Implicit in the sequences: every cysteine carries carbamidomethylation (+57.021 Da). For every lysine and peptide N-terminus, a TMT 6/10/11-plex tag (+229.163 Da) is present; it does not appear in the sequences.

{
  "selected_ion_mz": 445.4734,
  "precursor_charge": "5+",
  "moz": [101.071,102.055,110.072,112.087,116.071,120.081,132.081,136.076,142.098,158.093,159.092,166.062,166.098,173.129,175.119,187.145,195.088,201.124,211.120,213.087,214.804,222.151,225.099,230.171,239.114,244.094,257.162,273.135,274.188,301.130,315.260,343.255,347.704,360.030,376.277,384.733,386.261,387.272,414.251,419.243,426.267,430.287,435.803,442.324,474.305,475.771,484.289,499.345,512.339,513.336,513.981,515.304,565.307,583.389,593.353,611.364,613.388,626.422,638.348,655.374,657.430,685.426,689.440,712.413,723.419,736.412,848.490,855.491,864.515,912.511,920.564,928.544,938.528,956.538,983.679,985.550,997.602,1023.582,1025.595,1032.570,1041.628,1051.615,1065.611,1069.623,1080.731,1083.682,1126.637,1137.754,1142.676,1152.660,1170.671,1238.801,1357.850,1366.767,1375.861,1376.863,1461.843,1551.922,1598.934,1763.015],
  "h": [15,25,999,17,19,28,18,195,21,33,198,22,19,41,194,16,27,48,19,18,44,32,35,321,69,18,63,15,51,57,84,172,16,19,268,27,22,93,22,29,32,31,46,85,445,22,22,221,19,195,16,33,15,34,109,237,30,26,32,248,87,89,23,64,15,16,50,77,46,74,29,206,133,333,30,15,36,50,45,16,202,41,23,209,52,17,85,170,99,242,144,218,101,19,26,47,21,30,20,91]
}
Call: IVGWYHTGPKLHK - 99%
Molecular formula: C98[13C]12H170N23[15N]3O22 | Calculated mass: 2222.3297 Da | Mass error: +0.4 ppm | Bonds covered: 12 of 12 | Order not shown by the fragments: none
Assignments: {"Imm-H": 110.07, "Imm-Y": 136.08, "Imm-W": 159.09, "intact tag": 230.17, "a1": 315.26, "b1": 343.26, "y1": 376.28, "b2": 442.32, "b3": 499.35, "internal GPK": 512.34, "y2": 513.34, "internal TGPK": 613.39, "y3": 626.42, "a4": 657.43, "b4": 685.43, "b5": 848.49, "y4": 983.68, "b6": 985.55, "y5": 1080.73, "y6": 1137.75, "y7": 1238.80, "y8-H2O": 1357.85, "y8": 1375.86}

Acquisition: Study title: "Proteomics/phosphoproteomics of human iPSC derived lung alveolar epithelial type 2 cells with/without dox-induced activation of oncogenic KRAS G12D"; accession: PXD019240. The sample under study is from Homo sapiens. Recorded for this sample: strain: iPSC line with NKX2-1 GFP and SFTPC tdTomato reporters; material: iPSC-derived alveolar epithelial type 2 cells; genotype: doxycycline-inducible KRAS G12D in AAVS1; extract: whole proteome; tmt mix: doxycycline vs vehicle. Proteins were cut into peptides with trypsin. Instrument | Q Exactive HF-X. Fragment m/z values are singly charged equivalents where a charge could be assigned, and as recorded otherwise.